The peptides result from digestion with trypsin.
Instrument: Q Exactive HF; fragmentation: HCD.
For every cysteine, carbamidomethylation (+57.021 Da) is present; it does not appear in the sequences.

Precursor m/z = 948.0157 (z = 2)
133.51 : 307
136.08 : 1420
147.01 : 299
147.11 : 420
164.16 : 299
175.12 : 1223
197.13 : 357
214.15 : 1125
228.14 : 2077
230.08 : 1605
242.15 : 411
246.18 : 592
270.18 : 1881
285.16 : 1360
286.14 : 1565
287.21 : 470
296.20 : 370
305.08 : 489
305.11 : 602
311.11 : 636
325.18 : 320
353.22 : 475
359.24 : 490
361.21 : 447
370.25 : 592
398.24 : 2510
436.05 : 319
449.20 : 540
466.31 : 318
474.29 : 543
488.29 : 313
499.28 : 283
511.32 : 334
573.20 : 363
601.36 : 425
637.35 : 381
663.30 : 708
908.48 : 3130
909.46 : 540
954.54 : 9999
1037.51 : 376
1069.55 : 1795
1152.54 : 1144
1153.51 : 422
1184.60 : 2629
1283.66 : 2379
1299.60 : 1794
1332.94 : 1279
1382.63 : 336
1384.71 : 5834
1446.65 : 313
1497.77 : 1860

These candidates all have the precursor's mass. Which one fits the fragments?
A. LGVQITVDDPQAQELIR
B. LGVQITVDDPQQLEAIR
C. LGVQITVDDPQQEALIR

Option B.

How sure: 99%
Peaks accounted for: 175.12 -> y1; 228.14 -> VQ internal; 270.18 -> b3; 285.16 -> GVQ internal; 359.24 -> y3; 370.25 -> a4; 398.24 -> b4; 488.29 -> y4; 511.32 -> b5; 601.36 -> y5; 954.54 -> y8; 1069.55 -> y9; 1184.60 -> y10; 1283.66 -> y11; 1384.71 -> y12; 1497.77 -> y13
Probable second peptide in the scan: ADVYM(+15.99)FDEPSSYLDVK [z=2] - 147.11 -> y1; 246.18 -> y2; 286.14 -> b3; 361.21 -> y3; 449.20 -> b4; 474.29 -> y4; 908.48 -> y8; 1037.51 -> y9; 1152.54 -> y10; 1446.65 -> y12